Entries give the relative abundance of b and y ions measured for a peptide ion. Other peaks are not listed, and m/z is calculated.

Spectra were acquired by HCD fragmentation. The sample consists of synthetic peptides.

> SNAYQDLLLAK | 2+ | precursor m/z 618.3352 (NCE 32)
147.113:13.0% "y(1)"
202.082:100.0% "b(2)"
218.150:23.0% "y(2)"
273.119:53.0% "b(3)"
331.234:24.0% "y(3)"
436.183:3.0% "b(4)"
444.318:15.0% "y(4)"
482.279:2.0% "y(8)^2+"
557.402:14.0% "y(5)"
672.429:30.0% "y(6)"
800.488:49.0% "y(7)"
963.551:38.0% "y(8)"
1034.588:30.0% "y(9)"

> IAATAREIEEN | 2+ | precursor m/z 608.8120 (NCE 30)
133.061:100.0% "y(1)"
185.128:81.5% "b(2)"
256.166:13.9% "b(3)"
262.103:20.0% "y(2)"
542.785:7.7% "b(10)^2+"
713.394:16.9% "b(7)"
789.374:15.4% "y(6)"
826.478:29.2% "b(8)"
860.411:27.7% "y(7)"
955.521:56.9% "b(9)"
961.458:41.5% "y(8)"
1032.496:95.4% "y(9)"
1084.563:47.7% "b(10)"
1103.533:52.3% "y(10)"

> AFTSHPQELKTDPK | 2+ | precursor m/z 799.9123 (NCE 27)
147.113:3.0% "y(1)"
219.113:2.0% "b(2)"
244.166:100.0% "y(2)"
359.193:1.0% "y(3)"
460.240:3.0% "y(4)"
544.251:15.0% "b(5)"
588.335:1.0% "y(5)"
596.820:7.0% "y(10)^2+"
640.336:4.0% "y(11)^2+"
678.333:13.0% "b(12)^2+"
690.859:7.0% "y(12)^2+"
701.419:4.0% "y(6)"
898.405:3.0% "b(8)"
1011.489:4.0% "b(9)"
1055.573:36.0% "y(9)"
1139.584:4.0% "b(10)"
1192.632:1.0% "y(10)"
1355.659:65.0% "b(12)"

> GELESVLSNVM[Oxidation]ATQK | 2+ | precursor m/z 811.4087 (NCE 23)
147.113:6.0% "y(1)"
187.071:9.0% "b(2)"
275.171:7.0% "y(2)"
300.155:18.0% "b(3)"
376.219:13.0% "y(3)"
429.198:13.0% "b(4)"
447.256:14.0% "y(4)"
504.263:1.0% "y(9)^2+"
516.230:9.0% "b(5)"
594.292:19.0% "y(5)"
615.298:23.0% "b(6)"
661.835:5.0% "y(12)^2+"
693.360:14.0% "y(6)"
718.377:8.0% "y(13)^2+"
728.383:16.0% "b(7)"
782.898:3.0% "y(14)^2+"
807.403:27.0% "y(7)"
815.415:7.0% "b(8)"
894.435:92.0% "y(8)"
929.457:2.0% "b(9)"
1007.519:100.0% "y(9)"
1028.526:6.0% "b(10)"
1106.587:21.0% "y(10)"
1175.561:5.0% "b(11)"
1193.620:34.0% "y(11)"
1246.598:3.0% "b(12)"
1322.662:9.0% "y(12)"
1435.746:1.0% "y(13)"
1475.705:2.0% "b(14)"

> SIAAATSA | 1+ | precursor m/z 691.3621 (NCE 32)
177.087:16.0% "y(2)"
201.123:37.0% "b(2)"
272.160:100.0% "b(3)"
278.135:18.0% "y(3)"
343.198:74.0% "b(4)"
414.235:19.0% "b(5)"
515.282:5.0% "b(6)"

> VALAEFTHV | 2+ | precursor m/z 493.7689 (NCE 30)
118.086:10.0% "y(1)"
171.113:89.0% "b(2)"
255.145:54.0% "y(2)"
284.197:25.0% "b(3)"
355.234:6.0% "b(4)"
356.193:27.0% "y(3)"
408.716:10.0% "y(7)^2+"
503.261:23.0% "y(4)"
632.304:52.0% "y(5)"
703.341:100.0% "y(6)"
816.425:81.0% "y(7)"
887.462:39.0% "y(8)"